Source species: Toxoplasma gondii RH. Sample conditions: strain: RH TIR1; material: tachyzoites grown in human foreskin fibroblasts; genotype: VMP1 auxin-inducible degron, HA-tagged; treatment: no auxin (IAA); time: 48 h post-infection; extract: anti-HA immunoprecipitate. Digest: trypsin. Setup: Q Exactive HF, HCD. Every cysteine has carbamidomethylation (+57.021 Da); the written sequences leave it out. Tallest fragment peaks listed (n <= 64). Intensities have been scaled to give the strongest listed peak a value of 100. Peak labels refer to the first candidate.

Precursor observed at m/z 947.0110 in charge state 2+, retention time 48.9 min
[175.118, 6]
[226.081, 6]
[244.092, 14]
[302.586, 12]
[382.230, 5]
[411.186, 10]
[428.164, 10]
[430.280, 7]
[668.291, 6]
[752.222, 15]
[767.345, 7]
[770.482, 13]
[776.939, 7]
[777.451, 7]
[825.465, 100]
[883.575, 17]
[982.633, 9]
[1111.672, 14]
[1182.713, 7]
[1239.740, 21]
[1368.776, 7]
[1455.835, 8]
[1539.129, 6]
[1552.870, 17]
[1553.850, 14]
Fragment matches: 175.118 [y1+] | 430.280 [y4+] | 770.482 [y7+] | 883.575 [y8+] | 982.633 [y9+] | 1111.672 [y10+] | 1182.713 [y11+] | 1239.740 [y12+] | 1368.776 [y13+] | 1455.835 [y14+] | 1552.870 [y15+] | 776.939 [y15++] | 825.465 [y16++] | 244.092 [b2+] | 226.081 [b2-H2O+] | 411.186 [PPSE internal]
Interpretation: ENPPSEGAEVLLNLLAAR, high, 99%
Elemental formula: C82H137N23O28 | Precursor error: +3.8 ppm | Backbone bonds with an ion: 12 of 17 | From protein: phosphatidylserine decarboxylase (BN1205_017140, V5BMG0) | Location: 342-359